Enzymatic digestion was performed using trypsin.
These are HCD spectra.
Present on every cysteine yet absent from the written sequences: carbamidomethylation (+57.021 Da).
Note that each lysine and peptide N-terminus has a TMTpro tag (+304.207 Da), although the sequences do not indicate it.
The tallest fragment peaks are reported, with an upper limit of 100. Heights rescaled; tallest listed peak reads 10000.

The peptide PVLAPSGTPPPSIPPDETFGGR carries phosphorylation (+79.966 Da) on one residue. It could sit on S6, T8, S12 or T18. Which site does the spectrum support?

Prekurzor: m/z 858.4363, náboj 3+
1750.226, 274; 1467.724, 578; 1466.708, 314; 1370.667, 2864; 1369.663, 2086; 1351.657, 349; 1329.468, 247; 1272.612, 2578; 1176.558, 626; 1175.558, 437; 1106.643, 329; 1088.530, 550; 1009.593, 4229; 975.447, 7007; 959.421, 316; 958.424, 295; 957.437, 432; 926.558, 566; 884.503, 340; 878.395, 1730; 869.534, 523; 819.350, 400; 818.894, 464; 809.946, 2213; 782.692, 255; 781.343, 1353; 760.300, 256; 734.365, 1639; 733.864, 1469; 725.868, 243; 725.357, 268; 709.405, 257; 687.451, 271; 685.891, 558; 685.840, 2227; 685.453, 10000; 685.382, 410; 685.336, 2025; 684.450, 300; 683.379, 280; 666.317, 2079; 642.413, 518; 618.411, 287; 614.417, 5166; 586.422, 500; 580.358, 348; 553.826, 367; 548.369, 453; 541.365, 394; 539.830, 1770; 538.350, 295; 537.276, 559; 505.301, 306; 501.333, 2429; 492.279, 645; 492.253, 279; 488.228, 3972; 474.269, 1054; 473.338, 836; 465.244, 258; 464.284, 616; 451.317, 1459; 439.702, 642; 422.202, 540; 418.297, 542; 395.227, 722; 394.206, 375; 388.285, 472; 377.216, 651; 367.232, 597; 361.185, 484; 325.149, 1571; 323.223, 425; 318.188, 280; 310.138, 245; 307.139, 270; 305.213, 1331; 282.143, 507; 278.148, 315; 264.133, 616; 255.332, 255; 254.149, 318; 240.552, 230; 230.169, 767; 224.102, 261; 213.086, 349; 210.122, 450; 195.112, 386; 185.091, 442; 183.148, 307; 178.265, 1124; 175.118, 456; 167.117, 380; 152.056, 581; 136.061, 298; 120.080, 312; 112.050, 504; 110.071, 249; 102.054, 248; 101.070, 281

The site that agrees with b6 at 869.534 and b7 at 926.558 is T8 and not S6. Ion(s) y13 2+ at 685.336, y12 at 1272.612 and y13 at 1369.663: match for T8, no match for S12. The site that agrees with y9 2+ at 488.228, y9 at 975.447 and y12 at 1272.612 is T8 and not T18. The modification lies on T8, hence PVLAPSGT[Phospho]PPPSIPPDETFGGR.

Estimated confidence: secure
Fragment matches:
mz,ion
175.118,y1
537.276,y5
666.317,y6
781.343,y7
878.395,y8
439.702,y8 2+
975.447,y9
488.228,y9 2+
1088.530,y10
1175.558,y11
1272.612,y12
1369.663,y13
685.336,y13 2+
1466.708,y14
733.864,y14 2+
501.333,b2
614.417,b3
685.453,b4
869.534,b6
926.558,b7
325.149,y6-NH3 2+
957.437,y9-H2O
958.424,y9-NH3
1351.657,y13-H2O
725.357,y14-NH3 2+
1009.593,b8-H3PO4
1106.643,b9-H3PO4
473.338,a2
586.422,a3
167.117,internal PP-CO
185.091,internal PS
195.112,internal PP
213.086,internal PD
264.133,internal PPS-H2O
282.143,internal PPS
310.138,internal PPD
395.227,internal PPSI
492.279,internal PPPSI
102.054,immonium E
120.080,immonium F
305.213,whole tag
685.840,y13 2+ 13C
734.365,y14 2+ 13C
959.421,y9-NH3 13C
1176.558,y11 13C
1370.667,y13 13C